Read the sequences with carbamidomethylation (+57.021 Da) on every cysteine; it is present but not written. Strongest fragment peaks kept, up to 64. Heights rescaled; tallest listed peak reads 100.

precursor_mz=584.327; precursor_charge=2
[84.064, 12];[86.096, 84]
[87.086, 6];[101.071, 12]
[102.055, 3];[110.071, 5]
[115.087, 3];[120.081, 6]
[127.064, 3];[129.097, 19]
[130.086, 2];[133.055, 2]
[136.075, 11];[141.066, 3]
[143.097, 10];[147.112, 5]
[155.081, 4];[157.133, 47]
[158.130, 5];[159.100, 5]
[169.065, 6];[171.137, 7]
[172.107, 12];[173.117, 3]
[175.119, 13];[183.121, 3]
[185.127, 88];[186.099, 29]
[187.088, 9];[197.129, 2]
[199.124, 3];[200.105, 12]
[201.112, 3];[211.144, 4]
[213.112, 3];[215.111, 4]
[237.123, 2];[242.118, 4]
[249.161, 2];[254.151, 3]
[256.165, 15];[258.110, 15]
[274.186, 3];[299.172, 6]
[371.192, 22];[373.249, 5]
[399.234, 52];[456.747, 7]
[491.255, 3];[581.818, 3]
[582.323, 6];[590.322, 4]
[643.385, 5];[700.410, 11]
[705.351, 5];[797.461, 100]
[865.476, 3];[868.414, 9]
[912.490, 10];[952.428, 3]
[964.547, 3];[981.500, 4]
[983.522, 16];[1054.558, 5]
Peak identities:
797.461: y8
185.127: b2
86.096: Imm-L/I
399.234: y8^2
157.133: a2
371.192: b4
983.522: y10
258.110: internal-AAD
256.165: b3
175.119: y1
700.410: y7
912.490: y9
456.747: y9^2
643.385: y6
1054.558: y11
373.249: y3
155.081: internal-PG
274.186: y2
Call: IAADPGGNVVVR
Est. probability: 0.99
PTMs: none
Calculated monoisotopic mass: 1166.6408 Da
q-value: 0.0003
Precursor neutral mass: 1166.639 Da
Another precursor seems to contribute: GQIYDVTQSR, charge 2, m/z 583.79; its peaks: b3 299.172, y4 491.255, y5 590.322, y6 705.351, y7 868.414, y8 981.500

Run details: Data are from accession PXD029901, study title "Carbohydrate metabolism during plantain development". Sample species: Musa AAB Group. Experimental condition: material: fruit pulp; extract: phenol extraction, ammonium acetate precipitation, tryptic digest. Cleaved with trypsin. These spectra were measured on Q Exactive.